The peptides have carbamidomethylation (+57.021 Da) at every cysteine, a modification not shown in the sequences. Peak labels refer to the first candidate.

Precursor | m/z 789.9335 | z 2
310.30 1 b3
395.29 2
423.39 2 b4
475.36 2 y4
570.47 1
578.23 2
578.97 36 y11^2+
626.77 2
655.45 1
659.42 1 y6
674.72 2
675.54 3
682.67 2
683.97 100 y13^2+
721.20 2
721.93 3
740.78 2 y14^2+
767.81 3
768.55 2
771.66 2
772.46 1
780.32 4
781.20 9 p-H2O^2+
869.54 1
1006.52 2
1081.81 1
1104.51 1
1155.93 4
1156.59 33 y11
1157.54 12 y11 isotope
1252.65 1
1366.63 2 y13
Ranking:
1) VLPIPNGNDAISNVR | 90%
Modified residues: none
Formula: C68H115N21O22
Calculated mass: 1577.8526 Da
Mass error: -0.1 ppm
Bonds covered: 6 of 14
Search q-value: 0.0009
Protein: Aspartate--tRNA(Asp/Asn) ligase (aspS, B1XNY9)
Order taken from the database: P5-D9, A10-I11, S12-R15

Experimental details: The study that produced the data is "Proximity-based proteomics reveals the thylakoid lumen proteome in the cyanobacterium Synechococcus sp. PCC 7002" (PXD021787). The study's record names Synechococcus sp. and Picosynechococcus sp. PCC 7002. Experimental condition: strain: PCC 7002; material: cells; medium: A+ medium, 37 °C, continuous light; treatment: biotin-phenol 2.5 mM 30 min then H2O2 10 mM 1 min (APEX2 labelling); extract: streptavidin enrichment of biotinylated proteins, on-bead trypsin digest. The peptides come from proteins digested with trypsin. MS instrument: Q Exactive HF-X. MS2 resolution: low (0.5 m/z tolerance).